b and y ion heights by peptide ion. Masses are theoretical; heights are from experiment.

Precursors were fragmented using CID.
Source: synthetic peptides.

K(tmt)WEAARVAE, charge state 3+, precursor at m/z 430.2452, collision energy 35
[571.338:100] "b8^2"
[308.674:60] "y6^2"
[616.341:59] "y6"
[544.344:53] "b2"
[545.304:48] "y5"
[273.156:43] "y5^2"
[337.197:43] "b3^2"
[408.234:43] "b5^2"
[373.196:34] "y7^2"
[474.267:32] "y4"
[372.716:24] "b4^2"
[535.819:24] "b7^2"
[486.285:18] "b6^2"
[148.060:17] "y1"
[219.098:10] "y2"
[745.384:10] "y7"
[673.387:8] "b3"
[318.166:5] "y3"
[466.235:5] "y8^2"

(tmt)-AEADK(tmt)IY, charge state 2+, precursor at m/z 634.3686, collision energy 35
[616.314:100] "b4"
[543.832:85] "b6^2"
[652.423:80] "y3"
[487.290:62] "b5^2"
[430.250:22] "b2"
[838.487:22] "y5"
[967.530:15] "y6"
[301.207:10] "b1"
[767.450:9] "y4"
[501.287:8] "b3"

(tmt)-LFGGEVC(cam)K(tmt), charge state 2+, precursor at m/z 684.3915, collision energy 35
[1025.529:100] "y7"
[635.375:80] "y3"
[343.254:60] "b1"
[878.460:56] "y6"
[536.306:41] "y2"
[490.323:40] "b2"
[733.408:38] "b5"
[832.477:24] "b6"
[376.276:19] "y1"
[547.344:19] "b3"
[821.439:16] "y5"
[513.268:15] "y7^2"
[604.366:12] "b4"
[764.417:10] "y4"
[992.507:9] "b7"
[411.223:1] "y5^2"